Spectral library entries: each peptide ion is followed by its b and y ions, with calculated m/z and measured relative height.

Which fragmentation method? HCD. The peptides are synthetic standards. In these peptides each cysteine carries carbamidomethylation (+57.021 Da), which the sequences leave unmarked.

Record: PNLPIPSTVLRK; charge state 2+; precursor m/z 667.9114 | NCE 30
MZ:1237.763 int:24 label:y11+ / MZ:1123.720 int:92 label:y10+ / MZ:1010.636 int:999 label:y9+ / MZ:913.583 int:60 label:y8+ / MZ:800.499 int:462 label:y7+
MZ:703.446 int:16 label:y6+ / MZ:619.385 int:17 label:y11++ / MZ:616.414 int:4 label:y5+ / MZ:562.364 int:82 label:y10++ / MZ:535.324 int:68 label:b5+
MZ:505.821 int:46 label:y9++ / MZ:422.240 int:61 label:b4+ / MZ:416.298 int:5 label:y3+ / MZ:400.753 int:54 label:y7++ / MZ:325.187 int:436 label:b3+
MZ:303.214 int:4 label:y2+ / MZ:212.103 int:672 label:b2+ / MZ:147.113 int:16 label:y1+

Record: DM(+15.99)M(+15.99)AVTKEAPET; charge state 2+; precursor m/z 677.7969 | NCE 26
MZ:1235.528 int:22 label:b11+ / MZ:1092.524 int:128 label:y10+ / MZ:1009.433 int:710 label:b9+ / MZ:938.396 int:92 label:b8+ / MZ:874.452 int:159 label:y8+
MZ:809.353 int:15 label:b7+ / MZ:775.383 int:325 label:y7+ / MZ:681.258 int:74 label:b6+ / MZ:674.336 int:94 label:y6+ / MZ:620.283 int:37 label:y11++
MZ:618.268 int:147 label:b11++ / MZ:580.211 int:231 label:b5+ / MZ:553.746 int:108 label:b10++ / MZ:546.766 int:39 label:y10++ / MZ:546.241 int:14 label:y5+
MZ:505.220 int:73 label:b9++ / MZ:481.142 int:250 label:b4+ / MZ:469.702 int:34 label:b8++ / MZ:417.198 int:80 label:y4+ / MZ:410.105 int:161 label:b3+
MZ:405.180 int:5 label:b7++ / MZ:346.161 int:999 label:y3+ / MZ:263.070 int:186 label:b2+ / MZ:249.108 int:19 label:y2+ / MZ:120.066 int:49 label:y1+

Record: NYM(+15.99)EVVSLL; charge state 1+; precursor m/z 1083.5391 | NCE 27
MZ:952.444 int:53 label:b8+ / MZ:839.360 int:133 label:b7+ / MZ:752.328 int:355 label:b6+ / MZ:653.260 int:999 label:b5+ / MZ:554.192 int:879 label:b4+
MZ:425.149 int:262 label:b3+ / MZ:332.218 int:19 label:y3+ / MZ:278.114 int:117 label:b2+ / MZ:245.186 int:18 label:y2+